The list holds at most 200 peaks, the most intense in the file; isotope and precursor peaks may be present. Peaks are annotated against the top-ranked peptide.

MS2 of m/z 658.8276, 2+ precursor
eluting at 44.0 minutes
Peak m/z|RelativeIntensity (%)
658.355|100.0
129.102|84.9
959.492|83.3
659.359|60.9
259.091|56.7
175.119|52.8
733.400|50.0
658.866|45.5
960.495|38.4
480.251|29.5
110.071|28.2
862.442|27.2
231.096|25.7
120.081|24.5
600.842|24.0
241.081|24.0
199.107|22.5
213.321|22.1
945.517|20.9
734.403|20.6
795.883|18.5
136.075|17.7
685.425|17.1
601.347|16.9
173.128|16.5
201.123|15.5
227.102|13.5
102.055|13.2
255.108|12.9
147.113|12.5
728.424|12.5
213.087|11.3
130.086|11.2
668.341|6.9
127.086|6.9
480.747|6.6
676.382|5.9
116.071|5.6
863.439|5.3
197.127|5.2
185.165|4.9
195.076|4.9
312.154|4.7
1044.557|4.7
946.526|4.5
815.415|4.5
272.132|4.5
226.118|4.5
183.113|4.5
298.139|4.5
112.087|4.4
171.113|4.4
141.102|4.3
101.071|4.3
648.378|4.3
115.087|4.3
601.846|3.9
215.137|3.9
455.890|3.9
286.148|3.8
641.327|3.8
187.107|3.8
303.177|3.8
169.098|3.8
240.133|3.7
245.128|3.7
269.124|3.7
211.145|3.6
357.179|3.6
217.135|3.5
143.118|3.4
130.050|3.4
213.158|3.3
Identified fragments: y1 +R 175.119 | y2 +Q 303.177 | y5 +PYI 676.382 | y6 +G 733.400 | y7 +E 862.442 | y8 +P 959.492 | y8(2+) 480.251 | b2 +EE 259.091 | y2-NH3 286.148 | b2-H2O 241.081 | a1 102.055 | a2 231.096 | int VP 197.127 | int PE-CO 199.107 | int PE 227.102 | Imm-Q 101.071 | Imm-R-NH3 112.087 | Imm-Y 136.075 | y6+i 734.403 | y7+i 863.439 | y8+i 960.495
Likeliest peptide: EEVPEGPYIQR (0.99)
Precursor error: -0.1 ppm
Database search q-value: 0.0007
Species: Dreissena polymorpha
Precursor neutral mass: 1315.641 Da

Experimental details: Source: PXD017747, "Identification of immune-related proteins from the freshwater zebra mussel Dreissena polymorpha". The biological source of the sample is Dreissena polymorpha. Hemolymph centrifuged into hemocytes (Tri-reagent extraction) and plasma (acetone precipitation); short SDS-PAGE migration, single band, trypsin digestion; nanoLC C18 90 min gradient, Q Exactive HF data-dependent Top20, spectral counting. Protease for the digest: trypsin. For these measurements the instrument was Q Exactive HF.